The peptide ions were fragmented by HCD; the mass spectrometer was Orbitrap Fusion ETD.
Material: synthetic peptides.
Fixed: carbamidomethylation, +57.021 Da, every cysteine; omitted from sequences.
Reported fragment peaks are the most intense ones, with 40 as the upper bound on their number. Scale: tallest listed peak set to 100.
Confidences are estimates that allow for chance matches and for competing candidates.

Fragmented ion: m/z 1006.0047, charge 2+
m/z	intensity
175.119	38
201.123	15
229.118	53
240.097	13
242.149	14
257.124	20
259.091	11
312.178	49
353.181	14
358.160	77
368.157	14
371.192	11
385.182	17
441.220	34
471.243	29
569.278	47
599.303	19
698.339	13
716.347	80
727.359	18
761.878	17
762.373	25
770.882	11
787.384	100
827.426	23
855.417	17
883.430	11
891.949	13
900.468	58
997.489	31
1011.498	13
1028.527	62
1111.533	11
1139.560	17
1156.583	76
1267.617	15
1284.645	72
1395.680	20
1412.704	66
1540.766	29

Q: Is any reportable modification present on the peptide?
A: No modification to report.

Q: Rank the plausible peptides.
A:
* VEELQQQQQLAFQEHR (prob. 99%)

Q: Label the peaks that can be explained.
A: 175.119: y1 | 201.123: a2 | 229.118: b2 | 242.149: int. LQ | 257.124: int. QQ | 259.091: int. EE | 312.178: y2 | 353.181: int. ELQ-H2O | 358.160: b3 | 371.192: int. ELQ | 385.182: int. QQQ | 441.220: y3 | 471.243: b4 | 569.278: y4 | 599.303: b5 | 698.339: y5-H2O | 716.347: y5 | 727.359: b6 | 761.878: y12-H2O^2 | 762.373: y12-NH3^2 | 770.882: y12^2 | 787.384: y6 | 827.426: y13^2 | 855.417: b7 | 891.949: y14^2 | 900.468: y7 | 997.489: precursor-NH3^2 | 1011.498: y8-NH3 | 1028.527: y8 | 1111.533: b9 | 1139.560: y9-NH3 | 1156.583: y9 | 1267.617: y10-NH3 | 1284.645: y10 | 1395.680: y11-NH3 | 1412.704: y11 | 1540.766: y12

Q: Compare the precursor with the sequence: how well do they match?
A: The m/z calculates to 1006.0032, so the error is +1.5 ppm.

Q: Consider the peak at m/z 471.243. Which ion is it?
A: It is b4 at m/z 471.243: the first 4 residues (VEEL), charge 1+.

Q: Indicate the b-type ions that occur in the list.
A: b2, b3, b4, b5, b6, b7 and b9.